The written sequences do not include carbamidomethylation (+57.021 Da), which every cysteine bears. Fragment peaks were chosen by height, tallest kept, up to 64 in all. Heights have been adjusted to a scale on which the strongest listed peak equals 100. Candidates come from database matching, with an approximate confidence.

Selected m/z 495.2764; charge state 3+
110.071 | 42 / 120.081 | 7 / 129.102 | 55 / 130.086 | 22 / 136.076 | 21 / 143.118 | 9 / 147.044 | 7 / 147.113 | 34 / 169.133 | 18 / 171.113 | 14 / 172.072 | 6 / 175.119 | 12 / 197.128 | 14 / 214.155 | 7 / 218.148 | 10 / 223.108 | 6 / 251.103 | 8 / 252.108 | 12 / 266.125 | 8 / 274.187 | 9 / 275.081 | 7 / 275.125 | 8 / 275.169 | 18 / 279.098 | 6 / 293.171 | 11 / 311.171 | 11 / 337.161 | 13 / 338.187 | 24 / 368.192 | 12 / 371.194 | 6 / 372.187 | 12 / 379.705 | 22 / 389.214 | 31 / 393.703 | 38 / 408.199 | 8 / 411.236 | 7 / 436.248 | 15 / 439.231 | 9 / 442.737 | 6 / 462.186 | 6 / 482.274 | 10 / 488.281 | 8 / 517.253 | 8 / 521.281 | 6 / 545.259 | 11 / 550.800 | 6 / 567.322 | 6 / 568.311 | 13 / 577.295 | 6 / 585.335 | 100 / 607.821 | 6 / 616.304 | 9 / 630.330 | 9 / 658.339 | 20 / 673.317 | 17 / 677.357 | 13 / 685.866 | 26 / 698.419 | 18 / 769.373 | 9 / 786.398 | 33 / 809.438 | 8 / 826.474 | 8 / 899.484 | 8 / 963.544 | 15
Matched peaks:
y6 585.335
y1-H2O 129.102
imm(H) 110.071
b7²⁺ 393.703
y1 147.113
b7 786.398
y4 389.214
y13²⁺ 685.866
y1-NH3 130.086
b6 658.339
y3 275.169
y7 698.419
internal PV-CO 169.133
y9 963.544
internal PV 197.128
b2 171.113
y6-NH3 568.311
y13-NH3²⁺ 677.357
internal NH 252.108
y4-NH3 372.187
internal PVNG 368.192
internal PVN 311.171
y6²⁺ 293.171
y2 218.148
y9²⁺ 482.274
a2 143.118
b7-NH3 769.373
internal PVNGA 439.231
y8 826.474
y5 488.281
internal HQ 266.125
b8 899.484
internal GVNH 408.199
internal HH 275.125
b5 521.281
y10²⁺ 550.800
internal NG 172.072
y11²⁺ 607.821
Assignment: LGVNHHQIPVNGAK
Posterior probability: 99%
Mods: none
Share of listed intensity explained: 73%
Residues the ladder does not order: none

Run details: Digestion of the proteins employed trypsin. Instrument and fragmentation method: Q Exactive, HCD.